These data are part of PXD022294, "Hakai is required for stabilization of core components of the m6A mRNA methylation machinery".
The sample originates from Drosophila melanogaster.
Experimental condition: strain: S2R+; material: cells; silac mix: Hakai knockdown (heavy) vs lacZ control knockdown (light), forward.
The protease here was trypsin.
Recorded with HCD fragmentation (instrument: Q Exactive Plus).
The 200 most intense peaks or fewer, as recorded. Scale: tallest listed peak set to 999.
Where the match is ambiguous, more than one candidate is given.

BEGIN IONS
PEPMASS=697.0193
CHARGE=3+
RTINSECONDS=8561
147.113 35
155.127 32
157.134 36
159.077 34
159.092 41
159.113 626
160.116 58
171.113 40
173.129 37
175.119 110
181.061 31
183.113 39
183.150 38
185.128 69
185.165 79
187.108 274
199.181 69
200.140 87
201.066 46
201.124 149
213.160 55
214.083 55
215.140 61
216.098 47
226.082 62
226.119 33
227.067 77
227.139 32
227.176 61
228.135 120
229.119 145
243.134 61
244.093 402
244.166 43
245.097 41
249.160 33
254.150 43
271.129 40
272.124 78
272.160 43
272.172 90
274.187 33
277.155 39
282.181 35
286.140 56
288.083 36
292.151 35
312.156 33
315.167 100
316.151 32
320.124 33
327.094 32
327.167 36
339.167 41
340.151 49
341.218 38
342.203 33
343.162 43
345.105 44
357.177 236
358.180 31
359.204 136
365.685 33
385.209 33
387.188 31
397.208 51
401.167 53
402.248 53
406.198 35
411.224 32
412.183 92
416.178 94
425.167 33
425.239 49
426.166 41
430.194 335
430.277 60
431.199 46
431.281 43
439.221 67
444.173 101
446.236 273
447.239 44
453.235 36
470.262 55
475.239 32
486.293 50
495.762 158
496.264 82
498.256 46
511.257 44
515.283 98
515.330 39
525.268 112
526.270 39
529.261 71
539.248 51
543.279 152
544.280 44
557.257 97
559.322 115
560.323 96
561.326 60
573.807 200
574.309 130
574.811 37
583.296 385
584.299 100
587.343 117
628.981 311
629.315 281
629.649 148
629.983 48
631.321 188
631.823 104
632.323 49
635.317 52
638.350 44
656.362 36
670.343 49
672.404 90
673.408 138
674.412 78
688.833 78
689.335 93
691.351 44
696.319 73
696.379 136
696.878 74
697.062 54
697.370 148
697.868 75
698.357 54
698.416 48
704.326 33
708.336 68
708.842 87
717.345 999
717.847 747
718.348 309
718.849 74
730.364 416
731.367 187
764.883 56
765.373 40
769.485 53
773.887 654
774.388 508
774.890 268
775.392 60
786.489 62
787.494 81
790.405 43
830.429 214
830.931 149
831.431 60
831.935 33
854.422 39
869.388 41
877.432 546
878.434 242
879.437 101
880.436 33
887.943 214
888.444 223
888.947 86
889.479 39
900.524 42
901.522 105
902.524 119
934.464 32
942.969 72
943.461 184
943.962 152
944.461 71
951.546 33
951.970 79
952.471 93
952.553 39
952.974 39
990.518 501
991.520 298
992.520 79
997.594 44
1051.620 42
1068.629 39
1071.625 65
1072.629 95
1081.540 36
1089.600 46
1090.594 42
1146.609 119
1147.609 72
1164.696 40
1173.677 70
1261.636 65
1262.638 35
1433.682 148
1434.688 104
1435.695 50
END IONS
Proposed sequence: SVQDLLGDDGVLFFHSSPR
Certainty: 99%
Chemical formula: C93H141N25O30
Error: +4.0 ppm
Explained intensity: 71%
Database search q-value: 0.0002
Species: Drosophila melanogaster
Order not shown by the fragments: S1-V2, G10-V11
What each peak is:
175.12 y1
272.17 y2
359.20 y3
446.24 y4
583.30 y5
292.15 y5++
730.36 y6
365.69 y6++
877.43 y7
439.22 y7++
990.52 y8
495.76 y8++
1146.61 y10
573.81 y10++
1261.64 y11
631.32 y11++
688.83 y12++
1433.68 y13
717.35 y13++
773.89 y14++
830.43 y15++
887.94 y16++
951.97 y17++
187.11 b2
315.17 b3
430.19 b4
543.28 b5
656.36 b6
708.34 y13-H2O++
764.88 y14-H2O++
765.37 y14-NH3++
942.97 y17-H2O++
943.46 y17-NH3++
412.18 b4-H2O
525.27 b5-H2O
638.35 b6-H2O
159.11 a2
515.28 a5
171.11 internal-LG
185.17 internal-VL-CO
199.18 internal-LL-CO
200.14 internal-VQ-CO
201.12 internal-DL-CO
213.16 internal-VL
216.10 internal-QD-CO
227.18 internal-LL
228.14 internal-VQ
229.12 internal-DL
244.09 internal-QD
272.12 internal-DGV
286.14 internal-LGD
288.08 internal-GDD
342.20 internal-DLL
343.16 internal-VQD
345.11 internal-GDDG
357.18 internal-QDL
385.21 internal-DGVL
401.17 internal-LGDD
470.26 internal-QDLL
160.12 a2 13C
245.10 internal-QD 13C
358.18 internal-QDL 13C
431.20 b4 13C
447.24 y4 13C
496.26 y8++ 13C
526.27 b5-H2O 13C
544.28 b5 13C
574.31 y10++ 13C
574.81 y10++ 13C2
584.30 y5 13C
631.82 y11++ 13C
632.32 y11++ 13C2
689.34 y12++ 13C
708.84 y13-H2O++ 13C
717.85 y13++ 13C
718.35 y13++ 13C2
718.85 y13++ 13C3
731.37 y6 13C
774.39 y14++ 13C
774.89 y14++ 13C2
775.39 y14++ 13C3
830.93 y15++ 13C
831.43 y15++ 13C2
831.94 y15++ 13C3
878.43 y7 13C
879.44 y7 13C2
880.44 y7 13C3
888.44 y16++ 13C
888.95 y16++ 13C2
943.96 y17-NH3++ 13C
944.46 y17-NH3++ 13C2
952.47 y17++ 13C
952.97 y17++ 13C2
991.52 y8 13C
992.52 y8 13C2
1147.61 y10 13C
1262.64 y11 13C
1434.69 y13 13C
1435.70 y13 13C2